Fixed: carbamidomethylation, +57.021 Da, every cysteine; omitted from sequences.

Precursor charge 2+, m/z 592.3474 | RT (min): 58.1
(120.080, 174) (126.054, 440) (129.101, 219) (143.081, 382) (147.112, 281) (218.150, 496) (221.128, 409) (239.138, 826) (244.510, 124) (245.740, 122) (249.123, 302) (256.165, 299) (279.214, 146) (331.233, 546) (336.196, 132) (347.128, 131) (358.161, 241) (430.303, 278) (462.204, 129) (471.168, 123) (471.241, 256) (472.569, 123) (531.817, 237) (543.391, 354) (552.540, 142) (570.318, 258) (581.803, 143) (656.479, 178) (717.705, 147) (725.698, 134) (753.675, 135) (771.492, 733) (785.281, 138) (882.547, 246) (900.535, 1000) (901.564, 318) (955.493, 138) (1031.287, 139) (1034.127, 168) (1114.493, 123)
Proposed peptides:
1. [Acetyl]-QLEDILVLAK (prob. 99%)
Elemental formula: C54H94N12O17
Precursor error: -4.8 ppm
Intensity explained: 48%
Protein match: Microtubule-actin cross-linking factor 1, isoforms 6/7 (MACF1, O94854)
Species: Homo sapiens
Order taken from the database: Q1-L2
Identified fragments:
147.112	y1
218.150	y2
331.233	y3
430.303	y4
543.391	y5
656.479	y6
771.492	y7
900.535	y8
129.101	y1-H2O
143.081	a1
256.165	a2
358.161	LED internal
471.241	LEDI internal

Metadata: The sample analysed here came from Homo sapiens. Proteins were subjected to digestion with trypsin. The method of fragmentation was HCD.